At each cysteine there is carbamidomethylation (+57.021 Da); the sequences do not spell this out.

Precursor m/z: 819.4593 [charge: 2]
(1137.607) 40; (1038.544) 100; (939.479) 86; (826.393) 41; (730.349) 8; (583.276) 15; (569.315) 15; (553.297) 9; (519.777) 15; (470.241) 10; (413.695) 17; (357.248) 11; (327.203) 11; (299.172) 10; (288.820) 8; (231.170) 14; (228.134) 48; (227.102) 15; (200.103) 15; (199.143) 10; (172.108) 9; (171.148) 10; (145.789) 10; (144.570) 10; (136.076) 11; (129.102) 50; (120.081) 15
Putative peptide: KDIENPEIVVQAAVL, 90%
PTMs: none
Formula: C73H124N18O24
Calculated monoisotopic mass: 1636.9036 Da
Error: +0.3 ppm
Bonds covered: 5 of 14
Neutral mass: 1636.904 Da
Ions assigned: y2 at 231.170, b7 at 826.393, b7^2 at 413.695, b8 at 939.479, b8^2 at 470.241, b9 at 1038.544, b9^2 at 519.777, b10 at 1137.607, b10^2 at 569.315, b2-17 at 227.102, b5-17 at 583.276, internal VV-28 at 171.148, internal QA-28 at 172.108, internal VV at 199.143, internal QA at 200.103, internal VQ at 228.134, internal VQA at 299.172, internal VVQ at 327.203

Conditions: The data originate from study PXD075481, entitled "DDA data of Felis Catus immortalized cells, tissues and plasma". Sample origin: Felis catus. Conditions of this sample: material: brain tissue; health: healthy. Peptides were produced with trypsin as the protease. Fragment spectra were generated by HCD and measured on Q Exactive HF.